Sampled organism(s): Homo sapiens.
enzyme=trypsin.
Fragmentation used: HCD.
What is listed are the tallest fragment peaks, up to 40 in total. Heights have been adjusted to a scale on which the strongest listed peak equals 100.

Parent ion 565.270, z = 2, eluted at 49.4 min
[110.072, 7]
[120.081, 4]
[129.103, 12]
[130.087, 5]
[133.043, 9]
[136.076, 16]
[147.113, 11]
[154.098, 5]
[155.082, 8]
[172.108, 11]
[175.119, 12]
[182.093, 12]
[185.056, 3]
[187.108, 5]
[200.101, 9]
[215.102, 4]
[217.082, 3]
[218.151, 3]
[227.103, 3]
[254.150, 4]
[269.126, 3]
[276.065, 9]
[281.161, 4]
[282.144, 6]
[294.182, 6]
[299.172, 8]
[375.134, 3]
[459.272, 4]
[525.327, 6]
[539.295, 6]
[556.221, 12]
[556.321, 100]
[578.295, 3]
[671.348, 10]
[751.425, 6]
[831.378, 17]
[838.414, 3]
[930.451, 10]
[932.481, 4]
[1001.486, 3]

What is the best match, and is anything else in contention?
QAVC(+57.02)DPGNIR [highly likely]

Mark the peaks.
133.043 -> immonium C(cam), 155.082 -> int PG, 172.108 -> a2, 175.119 -> y1, 182.093 -> b2-H2O, 200.101 -> b2, 269.126 -> int PGN, 276.065 -> int C(+57.02)D, 281.161 -> b3-H2O, 282.144 -> b3-NH3, 299.172 -> b3, 375.134 -> int VC(+57.02)D, 459.272 -> y4, 539.295 -> y5-NH3, 556.221 -> b5-H2O, 556.321 -> y5, 671.348 -> y6, 831.378 -> y7, 930.451 -> y8, 1001.486 -> y9